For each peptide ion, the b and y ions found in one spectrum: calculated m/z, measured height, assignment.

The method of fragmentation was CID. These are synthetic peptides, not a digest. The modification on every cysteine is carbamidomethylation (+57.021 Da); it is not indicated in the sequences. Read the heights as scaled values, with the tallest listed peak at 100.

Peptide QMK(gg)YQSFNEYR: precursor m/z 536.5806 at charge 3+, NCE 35
{175.119, 3.0} y1+, {260.106, 3.0} b2+, {291.138, 5.0} y4++, {333.157, 9.0} b4++, {338.182, 24.0} y2+,
{364.672, 24.0} y5++, {397.187, 6.0} b5++, {408.188, 25.0} y6++, {440.703, 4.0} b6++, {467.225, 24.0} y3+,
{472.217, 15.0} y7++, {502.244, 5.0} b3+, {514.237, 13.0} b7++, {553.749, 10.0} y8++, {571.258, 2.0} b8++,
{581.268, 100.0} y4+, {635.780, 6.0} b9++, {665.308, 10.0} b4+, {674.818, 25.0} y9++, {717.311, 2.0} b10++,
{728.336, 38.0} y5+, {740.338, 4.0} y10++, {793.366, 1.0} b5+, {815.368, 60.0} y6+, {943.427, 2.0} y7+

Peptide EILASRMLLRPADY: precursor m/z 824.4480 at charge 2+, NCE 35
{465.198, 3.0} y4+, {592.353, 10.0} b10++, {621.299, 2.0} y5+, {670.388, 2.0} b6+, {676.398, 2.0} b12++,
{734.383, 100.0} y6+, {759.927, 11.0} y13++, {801.429, 1.0} b7+, {847.467, 1.0} y7+, {914.513, 2.0} b8+,
{978.508, 3.0} y8+, {1027.597, 3.0} b9+

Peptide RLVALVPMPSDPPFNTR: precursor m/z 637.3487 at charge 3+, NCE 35
{277.195, 2.0} b5++, {317.669, 1.0} y5++, {326.729, 5.0} b6++, {366.195, 24.0} y6++, {375.255, 20.0} b7++,
{390.210, 1.0} y3+, {423.709, 2.0} y7++, {440.298, 5.0} b4+, {467.225, 2.0} y8++, {489.302, 2.0} b9++,
{515.751, 100.0} y9++, {532.818, 8.0} b10++, {537.278, 3.0} y4+, {553.382, 15.0} b5+, {581.271, 4.0} y10++,
{590.331, 16.0} b11++, {629.798, 38.0} y11++, {652.450, 68.0} b6+, {679.332, 10.0} y12++, {731.383, 37.0} y6+,
{749.503, 3.0} b7+, {760.918, 3.0} b14++, {771.393, 2.0} y14++, {817.940, 6.0} b15++, {820.927, 3.0} y15++,
{846.410, 5.0} y7+, {868.464, 3.0} b16++, {877.469, 2.0} y16++, {880.544, 50.0} b8+, {933.442, 3.0} y8+,
{1030.495, 20.0} y9+, {1161.536, 2.0} y10+, {1179.655, 5.0} b11+, {1258.589, 2.0} y11+

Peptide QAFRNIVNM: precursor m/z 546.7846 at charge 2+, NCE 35
{200.103, 2.0} b2+, {264.101, 56.0} y2+, {347.171, 2.0} b3+, {363.170, 15.0} y3+, {365.703, 4.0} b6++,
{415.238, 20.0} b7++, {447.237, 2.0} y7++, {472.259, 47.0} b8++, {476.254, 3.0} y4+, {482.755, 8.0} y8++,
{503.272, 6.0} b4+, {590.297, 2.0} y5+, {617.315, 2.0} b5+, {730.399, 24.0} b6+, {746.398, 5.0} y6+,
{829.468, 100.0} b7+, {893.466, 9.0} y7+, {943.511, 8.0} b8+

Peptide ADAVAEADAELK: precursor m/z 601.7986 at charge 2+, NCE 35
{187.071, 2.0} b2+, {258.108, 18.0} b3+, {260.197, 8.0} y2+, {357.177, 21.0} b4+, {388.195, 2.0} y7++,
{389.239, 6.0} y3+, {423.714, 2.0} y8++, {428.214, 15.0} b5+, {460.277, 8.0} y4+, {473.248, 8.0} y9++,
{508.767, 14.0} y10++, {557.257, 22.0} b6+, {566.280, 10.0} y11++, {575.304, 32.0} y5+, {628.294, 11.0} b7+,
{646.341, 30.0} y6+, {743.321, 8.0} b8+, {775.383, 43.0} y7+, {814.358, 9.0} b9+, {846.420, 100.0} y8+,
{943.400, 12.0} b10+, {945.489, 13.0} y9+, {1016.526, 6.0} y10+, {1056.484, 12.0} b11+

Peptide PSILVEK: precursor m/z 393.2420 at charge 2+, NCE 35
{147.113, 22.0} y1+, {185.092, 31.0} b2+, {276.155, 12.0} y2+, {298.176, 13.0} b3+, {301.200, 4.0} y5++,
{344.716, 5.0} y6++, {375.224, 68.0} y3+, {411.260, 15.0} b4+, {488.308, 51.0} y4+, {601.392, 87.0} y5+,
{639.371, 14.0} b6+, {688.424, 100.0} y6+

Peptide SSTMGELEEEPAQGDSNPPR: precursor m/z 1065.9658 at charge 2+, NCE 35
{369.224, 14.0} y3+, {483.267, 2.0} y4+, {570.299, 8.0} y5+, {584.273, 1.0} y11++, {593.224, 2.0} b6+,
{685.326, 3.0} y6+, {706.308, 3.0} b7+, {713.316, 1.0} y13++, {742.348, 20.0} y7+, {835.350, 5.0} b8+,
{862.890, 2.0} y16++, {870.406, 10.0} y8+, {928.410, 10.0} y17++, {941.444, 3.0} y9+, {964.393, 9.0} b9+,
{978.934, 4.0} y18++, {1022.450, 3.0} y19++, {1038.496, 100.0} y10+, {1093.435, 17.0} b10+, {1167.539, 28.0} y11+,
{1190.488, 1.0} b11+, {1261.525, 4.0} b12+, {1296.582, 19.0} y12+, {1389.584, 10.0} b13+, {1425.624, 17.0} y13+,
{1446.605, 2.0} b14+, {1538.708, 9.0} y14+, {1561.632, 3.0} b15+, {1648.664, 2.0} b16+, {1724.772, 2.0} y16+,
{1762.707, 14.0} b17+

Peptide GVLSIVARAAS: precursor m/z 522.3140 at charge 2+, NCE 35
{357.213, 1.0} b4+, {398.756, 6.0} b8++, {404.225, 5.0} y4+, {434.274, 36.0} b9++, {444.269, 2.0} y9++,
{470.297, 100.0} b5+, {475.262, 4.0} y5+, {493.803, 7.0} y10++, {569.366, 3.0} b6+, {574.331, 13.0} y6+,
{640.403, 4.0} b7+, {687.415, 2.0} y7+, {774.447, 2.0} y8+, {796.504, 7.0} b8+, {867.541, 15.0} b9+,
{938.578, 3.0} b10+

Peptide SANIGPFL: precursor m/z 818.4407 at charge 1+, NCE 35
{273.119, 4.0} b3+, {279.170, 6.0} y2+, {376.223, 69.0} y3+, {386.203, 10.0} b4+, {433.245, 100.0} y4+,
{443.225, 13.0} b5+, {540.278, 2.0} b6+, {546.329, 64.0} y5+, {660.372, 52.0} y6+, {687.346, 30.0} b7+

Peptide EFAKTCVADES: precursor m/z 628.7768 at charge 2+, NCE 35
{235.092, 5.0} y2+, {350.119, 12.0} y3+, {421.157, 14.0} y4+, {454.221, 3.0} b8++, {511.734, 21.0} b9++,
{520.225, 3.0} y5+, {576.255, 100.0} b10++, {577.298, 14.0} b5+, {680.256, 12.0} y6+, {737.329, 5.0} b6+,
{836.397, 55.0} b7+, {907.434, 72.0} b8+, {1022.461, 37.0} b9+, {1151.504, 2.0} b10+

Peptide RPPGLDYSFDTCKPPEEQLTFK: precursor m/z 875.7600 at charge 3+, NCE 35
{254.161, 1.0} b2+, {294.181, 1.0} y2+, {395.229, 2.0} y3+, {443.725, 1.0} b8++, {496.258, 3.0} y8++,
{508.313, 3.0} y4+, {517.259, 1.0} b9++, {521.319, 2.0} b5+, {544.785, 10.0} y9++, {574.772, 3.0} b10++,
{608.832, 3.0} y10++, {625.296, 4.0} b11++, {636.346, 17.0} b6+, {688.848, 1.0} y11++, {705.311, 10.0} b12++,
{739.371, 17.0} y12++, {765.414, 4.0} y6+, {769.359, 11.0} b13++, {796.885, 4.0} y13++, {799.410, 6.0} b7+,
{817.885, 9.0} b14++, {886.442, 6.0} b8+, {894.457, 2.0} y7+, {930.933, 5.0} b16++, {991.509, 11.0} y8+,
{995.467, 19.0} y16++, {1033.510, 8.0} b9+, {1052.980, 1.0} y17++, {1059.484, 5.0} b18++, {1088.562, 100.0} y9+,
{1109.522, 2.0} y18++, {1116.026, 2.0} b19++, {1138.033, 1.0} y19++, {1148.537, 24.0} b10+, {1166.549, 9.0} b20++,
{1186.559, 9.0} y20++, {1216.657, 5.0} y10+, {1235.086, 11.0} y21++, {1240.084, 2.0} b21++, {1249.585, 15.0} b11+,
{1376.688, 1.0} y11+, {1409.615, 17.0} b12+, {1537.710, 7.0} b13+

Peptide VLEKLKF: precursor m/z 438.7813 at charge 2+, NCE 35
{166.086, 23.0} y1+, {213.160, 29.0} b2+, {294.181, 5.0} y2+, {332.705, 4.0} y5++, {342.202, 5.0} b3+,
{356.242, 14.0} b6++, {389.247, 46.0} y6++, {407.265, 9.0} y3+, {470.297, 6.0} b4+, {535.360, 16.0} y4+,
{583.381, 16.0} b5+, {664.403, 100.0} y5+, {711.476, 24.0} b6+, {777.487, 18.0} y6+

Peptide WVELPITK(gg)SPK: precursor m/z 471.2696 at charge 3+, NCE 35
{147.113, 1.0} y1+, {244.166, 7.0} y2+, {286.155, 24.0} b2+, {287.171, 9.0} y4++, {331.198, 31.0} y3+,
{337.695, 50.0} y5++, {415.198, 7.0} b3+, {442.764, 58.0} y7++, {499.306, 15.0} y8++, {528.282, 21.0} b4+,
{541.306, 4.0} b8++, {563.827, 49.0} y9++, {573.336, 37.0} y4+, {584.822, 2.0} b9++, {613.361, 34.0} y10++,
{625.334, 42.0} b5+, {633.348, 7.0} b10++, {674.383, 100.0} y5+, {738.419, 19.0} b6+, {787.467, 5.0} y6+,
{839.466, 3.0} b7+, {884.520, 6.0} y7+